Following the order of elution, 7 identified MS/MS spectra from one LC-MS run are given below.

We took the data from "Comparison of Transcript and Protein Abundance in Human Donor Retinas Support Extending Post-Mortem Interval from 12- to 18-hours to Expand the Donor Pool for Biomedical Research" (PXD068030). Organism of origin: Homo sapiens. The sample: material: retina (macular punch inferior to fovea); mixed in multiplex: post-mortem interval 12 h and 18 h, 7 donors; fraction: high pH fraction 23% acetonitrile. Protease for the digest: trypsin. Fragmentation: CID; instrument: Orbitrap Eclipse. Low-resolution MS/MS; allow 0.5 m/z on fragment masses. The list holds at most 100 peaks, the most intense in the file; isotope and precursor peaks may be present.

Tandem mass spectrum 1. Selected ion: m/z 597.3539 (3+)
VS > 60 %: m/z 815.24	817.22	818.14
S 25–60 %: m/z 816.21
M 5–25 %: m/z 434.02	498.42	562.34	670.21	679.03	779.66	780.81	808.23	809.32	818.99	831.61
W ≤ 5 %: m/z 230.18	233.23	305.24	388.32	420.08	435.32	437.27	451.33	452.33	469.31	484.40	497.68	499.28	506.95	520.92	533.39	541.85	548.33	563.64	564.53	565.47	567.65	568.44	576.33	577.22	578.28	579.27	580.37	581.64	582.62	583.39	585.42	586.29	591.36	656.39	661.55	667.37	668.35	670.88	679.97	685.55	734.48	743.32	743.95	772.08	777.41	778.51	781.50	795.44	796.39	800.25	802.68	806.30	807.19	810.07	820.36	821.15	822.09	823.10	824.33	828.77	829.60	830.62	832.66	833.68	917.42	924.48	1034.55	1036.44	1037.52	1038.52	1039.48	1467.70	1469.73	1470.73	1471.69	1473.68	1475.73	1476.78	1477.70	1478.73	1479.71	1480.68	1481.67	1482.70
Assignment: [TMTpro]-EK[TMTpro]EQSEK[TMTpro]
Reliability: highly likely, 90%
Other contenders: nothing close
Chemical formula: C59[13C]21H135N13[15N]6O25
Theoretical neutral mass: 1789.0403 Da
Observed mass: 1789.040 Da
Residues whose order the peaks leave open: K2-E3
Assignments: y6++ at 679.03; b4++ or y2-H2O+ at 562.34; b3++ at 498.42; y1+ at 451.33; y3+ at 667.37; y4+ at 795.44; precursor-H2O+++ at 591.36; y2+ at 580.37; y3+ isotope at 668.35; y4+ isotope at 796.39; y1+ isotope at 452.33

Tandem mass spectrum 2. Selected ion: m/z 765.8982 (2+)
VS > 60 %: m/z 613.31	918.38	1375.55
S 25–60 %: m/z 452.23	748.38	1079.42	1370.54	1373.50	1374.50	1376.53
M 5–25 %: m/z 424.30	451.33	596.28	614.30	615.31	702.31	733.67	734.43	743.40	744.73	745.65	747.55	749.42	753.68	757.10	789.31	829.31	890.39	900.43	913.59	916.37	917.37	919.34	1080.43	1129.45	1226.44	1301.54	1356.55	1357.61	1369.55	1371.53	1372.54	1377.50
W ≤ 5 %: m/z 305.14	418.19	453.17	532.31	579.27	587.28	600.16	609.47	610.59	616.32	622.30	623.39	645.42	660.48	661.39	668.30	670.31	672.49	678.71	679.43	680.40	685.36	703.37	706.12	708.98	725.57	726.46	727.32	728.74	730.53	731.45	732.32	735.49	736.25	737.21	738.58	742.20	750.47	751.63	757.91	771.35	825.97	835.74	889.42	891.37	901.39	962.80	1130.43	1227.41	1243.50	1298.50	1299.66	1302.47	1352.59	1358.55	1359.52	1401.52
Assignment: [TMTpro]-FYSSEPNNLR
Reliability: almost certain, 99%
Other contenders: nothing close
Chemical formula: C62[13C]7H104N16[15N]2O21
Theoretical neutral mass: 1529.7799 Da
Protein match: Band 4.1-like protein 5 (EPB41L5, Q9HCM4)
Location: 122-131
Observed mass: 1529.782 Da
Residues whose order the peaks leave open: P6-N7
Assignments: b5+ at 918.38; y5+ at 613.31; y9+ at 1079.42; b1+ at 452.23; y8+ at 916.37; precursor-H2O++ at 757.10; b5+ isotope at 919.34; y5+ isotope at 614.30; y9+ isotope at 1080.43; b2+ at 615.31; b5-H2O+ at 900.43; b3+ at 702.31; y7+ at 829.31; b8-NH3+ at 1226.44; y5-NH3+ at 596.28; b9+ at 1356.55; a1+ at 424.30; y8+ isotope at 917.37; a5+ at 890.39; b4+ at 789.31; b9+ isotope at 1357.61; b7+ at 1129.45; b8+ at 1243.50; b8-NH3+ isotope at 1227.41; b3+ isotope at 703.37; b5-H2O+ isotope at 901.39; a2+ at 587.28; b1+ isotope at 453.17; b2+ isotope at 616.32; b4-H2O+ at 771.35; b7+ isotope at 1130.43

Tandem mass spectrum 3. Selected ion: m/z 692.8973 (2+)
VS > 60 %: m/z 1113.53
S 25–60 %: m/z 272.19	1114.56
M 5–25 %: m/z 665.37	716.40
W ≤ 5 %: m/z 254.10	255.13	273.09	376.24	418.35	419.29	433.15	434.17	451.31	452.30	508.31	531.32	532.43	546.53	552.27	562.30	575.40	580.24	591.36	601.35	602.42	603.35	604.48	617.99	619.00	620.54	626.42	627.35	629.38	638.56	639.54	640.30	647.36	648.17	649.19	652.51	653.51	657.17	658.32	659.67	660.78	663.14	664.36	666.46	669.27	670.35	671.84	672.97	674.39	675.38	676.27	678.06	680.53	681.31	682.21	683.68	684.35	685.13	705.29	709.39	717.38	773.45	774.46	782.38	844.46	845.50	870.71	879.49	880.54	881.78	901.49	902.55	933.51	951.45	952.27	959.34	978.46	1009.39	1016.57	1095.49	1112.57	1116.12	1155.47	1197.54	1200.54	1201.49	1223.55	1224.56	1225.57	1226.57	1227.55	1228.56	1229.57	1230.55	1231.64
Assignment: [TMTpro]-AGGLLGAGPDPR
Reliability: almost certain, 99%
Other contenders: nothing close
Chemical formula: C54[13C]7H102N16[15N]2O18
Theoretical neutral mass: 1383.7795 Da
Protein match: Decreased expression in renal and prostate cancer protein (DERPC, P0CG12)
Location: 161-172
Observed mass: 1383.780 Da
Residues whose order the peaks leave open: A1-L4, G6-A7, P9-D10, P11-R12
Assignments: b10+ at 1113.53; y2+ at 272.19; b10+ isotope at 1114.56; b5+ at 716.40; b7+ at 844.46; b4+ at 603.35; b8+ at 901.49; b7+ isotope at 845.50; b8+ isotope at 902.55; b5+ isotope at 717.38; b4+ isotope at 604.48

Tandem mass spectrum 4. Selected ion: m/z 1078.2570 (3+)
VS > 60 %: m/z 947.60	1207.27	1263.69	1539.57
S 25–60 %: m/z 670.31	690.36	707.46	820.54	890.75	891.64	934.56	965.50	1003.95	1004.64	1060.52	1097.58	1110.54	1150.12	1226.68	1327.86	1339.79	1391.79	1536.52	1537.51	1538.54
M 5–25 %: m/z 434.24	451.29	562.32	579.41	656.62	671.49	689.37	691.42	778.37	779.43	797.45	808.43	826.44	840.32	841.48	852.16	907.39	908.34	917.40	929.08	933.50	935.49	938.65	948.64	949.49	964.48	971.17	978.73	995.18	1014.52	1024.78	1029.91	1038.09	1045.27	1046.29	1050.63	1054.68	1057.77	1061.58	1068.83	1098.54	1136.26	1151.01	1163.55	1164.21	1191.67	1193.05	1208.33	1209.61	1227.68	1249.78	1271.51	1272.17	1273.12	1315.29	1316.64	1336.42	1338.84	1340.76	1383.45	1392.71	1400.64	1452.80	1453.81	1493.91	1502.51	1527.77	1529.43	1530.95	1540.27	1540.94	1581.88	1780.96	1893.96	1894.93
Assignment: [TMTpro]-EQESEK[TMTpro]PSQELLEYNIQQK[TMTpro]
Reliability: almost certain, 99%
Other contenders: nothing close
Chemical formula: C123[13C]21H233N29[15N]6O47
Theoretical neutral mass: 3231.7445 Da
Protein match: A-kinase anchor protein 9 (AKAP9, Q99996)
Location: 3111-3129
Observed mass: 3231.749 Da
Residues whose order the peaks leave open: K6-Q9
Assignments: y13++ or b11++ at 947.60; b15++ at 1207.27; b16++ at 1263.69; b14++ at 1150.12; b18++ at 1391.79; b12++ at 1003.95; y8+ or b6+ at 1339.79; y6+ at 1097.58; b6++ or y8++ at 670.31; y5+ at 934.56; b17++ at 1327.86; y4+ at 820.54; y3+ at 707.46; y7+ at 1226.68; y3-NH3+ at 690.36; y13+ or b11+ at 1893.96; y1+ at 451.29; b5+ at 907.39; b2+ at 562.32; y18++ at 1400.64; b4+ at 778.37; b11-H2O++ or y13-H2O++ at 938.65; b9++ at 826.44; y2+ at 579.41; y14++ at 1163.55; y10+ at 1581.88; y7+ isotope at 1227.68; y5+ isotope at 935.49; b13++ at 1068.83; y6+ isotope at 1098.54; y9+ at 1452.80; b5+ isotope at 908.34; y16++ at 1272.17; b4+ isotope at 779.43; y7-NH3+ at 1209.61; b12-H2O++ at 995.18; y9+ isotope at 1453.81; y17++ at 1336.42; y3-H2O+ at 689.37; b1+ at 434.24; b10+ at 1780.96

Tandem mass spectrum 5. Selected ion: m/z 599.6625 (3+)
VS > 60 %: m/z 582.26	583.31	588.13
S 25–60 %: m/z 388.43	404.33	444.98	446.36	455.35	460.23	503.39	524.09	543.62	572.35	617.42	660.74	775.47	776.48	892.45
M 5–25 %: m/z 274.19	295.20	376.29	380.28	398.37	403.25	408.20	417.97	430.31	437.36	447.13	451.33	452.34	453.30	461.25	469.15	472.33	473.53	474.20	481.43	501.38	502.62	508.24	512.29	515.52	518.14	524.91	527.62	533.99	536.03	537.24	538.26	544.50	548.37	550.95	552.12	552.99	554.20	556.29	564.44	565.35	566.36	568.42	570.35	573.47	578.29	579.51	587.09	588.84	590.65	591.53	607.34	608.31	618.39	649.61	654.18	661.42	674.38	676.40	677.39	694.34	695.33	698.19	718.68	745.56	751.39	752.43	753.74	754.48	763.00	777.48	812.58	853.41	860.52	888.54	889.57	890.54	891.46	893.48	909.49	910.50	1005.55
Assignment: [TMTpro]-IEEVIGTGSFGEVR
Reliability: almost certain, 99%
Other contenders: nothing close
Chemical formula: C73[13C]7H130N18[15N]2O26
Theoretical neutral mass: 1795.9641 Da
Protein match: Ephrin type-B receptor 6 (EPHB6, O15197)
Location: 672-685
Observed mass: 1795.966 Da
Residues whose order the peaks leave open: I1-E3, G6-T7, V13-R14
Assignments: b8-H2O++ at 543.62; b7++ at 524.09; b4+ at 775.47; b5++ at 444.98; y9++ at 455.35; y4+ at 460.23; b5+ at 888.54; b3+ at 676.40; y7+ at 751.39; y6+ at 694.34; y9+ at 909.49; b11++ at 698.19; y2+ at 274.19; y3+ at 403.25; y7++ at 376.29; y5+ at 607.34

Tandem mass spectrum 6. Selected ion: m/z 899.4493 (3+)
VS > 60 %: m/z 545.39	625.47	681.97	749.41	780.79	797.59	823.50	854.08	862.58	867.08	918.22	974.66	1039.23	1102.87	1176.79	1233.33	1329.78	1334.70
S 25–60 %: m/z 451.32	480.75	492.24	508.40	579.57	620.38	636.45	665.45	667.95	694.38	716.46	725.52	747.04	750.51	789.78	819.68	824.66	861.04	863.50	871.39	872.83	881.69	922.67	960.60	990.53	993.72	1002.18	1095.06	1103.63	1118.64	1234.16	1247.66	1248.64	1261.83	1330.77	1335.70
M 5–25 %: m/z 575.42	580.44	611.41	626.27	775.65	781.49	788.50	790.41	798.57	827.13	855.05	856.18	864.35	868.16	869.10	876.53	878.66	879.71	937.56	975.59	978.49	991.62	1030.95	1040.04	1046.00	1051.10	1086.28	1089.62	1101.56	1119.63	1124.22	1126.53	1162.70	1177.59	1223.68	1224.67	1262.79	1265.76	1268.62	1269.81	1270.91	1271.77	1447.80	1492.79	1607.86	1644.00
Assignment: [TMTpro]-FLEEHEC[Carbamidomethyl]LSEQQLEQFLGR
Reliability: almost certain, 99%
Other contenders: nothing close
Chemical formula: C112[13C]7H183N29[15N]2O38S
Theoretical neutral mass: 2695.3237 Da
Protein match: Potassium channel subfamily K member 1 (KCNK1, O00180)
Location: 63-81
Observed mass: 2695.326 Da
Residues whose order the peaks leave open: F1-E3
Assignments: b7++ or y15+++ at 625.47; b13++ at 974.66; b8++ at 681.97; y7+ at 862.58; b11++ at 854.08; b17++ at 1233.33; b14++ at 1039.23; y11+ at 1334.70; y6+ at 749.41; b16++ at 1176.79; b6++ at 545.39; b12++ at 918.22; b4+ at 823.50; b10++ at 789.78; y9+ at 1118.64; y16++ at 1002.18; b3+ at 694.38; y5+ at 620.38; y8+ at 990.53; y11+ isotope at 1335.70; b5++ at 480.75; y10+ at 1247.66; y6+ isotope at 750.51; b5+ at 960.60; y11++ at 667.95; y7+ isotope at 863.50; y4+ at 492.24; b9++ at 725.52; b4+ isotope at 824.66; y10+ isotope at 1248.64; b18++ at 1261.83; b6+ at 1089.62; y15++ at 937.56; y9-NH3+ at 1101.56; y8+ isotope at 991.62; y12+ at 1447.80; y9+ isotope at 1119.63; y13+ at 1607.86

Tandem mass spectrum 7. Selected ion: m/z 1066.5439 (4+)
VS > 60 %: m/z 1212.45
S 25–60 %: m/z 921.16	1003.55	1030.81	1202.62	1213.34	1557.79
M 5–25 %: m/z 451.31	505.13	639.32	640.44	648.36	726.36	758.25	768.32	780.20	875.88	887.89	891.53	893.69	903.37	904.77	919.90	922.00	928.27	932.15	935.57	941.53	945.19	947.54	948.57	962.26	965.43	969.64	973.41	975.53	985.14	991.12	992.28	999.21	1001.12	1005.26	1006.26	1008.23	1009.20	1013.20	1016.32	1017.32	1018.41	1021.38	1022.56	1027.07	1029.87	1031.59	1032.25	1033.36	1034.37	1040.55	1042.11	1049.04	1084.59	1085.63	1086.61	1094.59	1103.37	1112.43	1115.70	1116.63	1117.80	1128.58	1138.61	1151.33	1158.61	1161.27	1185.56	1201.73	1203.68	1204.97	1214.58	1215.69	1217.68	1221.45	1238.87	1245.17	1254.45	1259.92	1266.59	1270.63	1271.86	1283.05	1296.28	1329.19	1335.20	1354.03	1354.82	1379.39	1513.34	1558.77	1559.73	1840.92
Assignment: [TMTpro]-VWLEDPASPEEPGEPAPVPPGFGAVYGEPDLVLEVSGR
Reliability: highly likely, 90%
Other contenders: nothing close
Chemical formula: C189[13C]7H293N43[15N]2O61
Theoretical neutral mass: 4262.1384 Da
Protein match: Kelch repeat and BTB domain-containing protein 11 (KBTBD11, O94819)
Location: 112-149
Observed mass: 4262.146 Da
Residues whose order the peaks leave open: V1-D5, P6-A7, P9-E11, P12-E14, P15-A16, P17-V18, P19-Y26, G27-E28, P29-R38
Assignments: y24++ at 1212.45; b11+ at 1557.79; b14++ at 921.16; b8+ at 1202.62; y12+ at 1270.63; b11+ isotope at 1558.77; y10+ at 1084.59; b8+ isotope at 1203.68; y27++ at 1354.03; y22++ at 1128.58; b5+ at 947.54; y20++ at 1029.87; b7+ at 1115.70; b14+ at 1840.92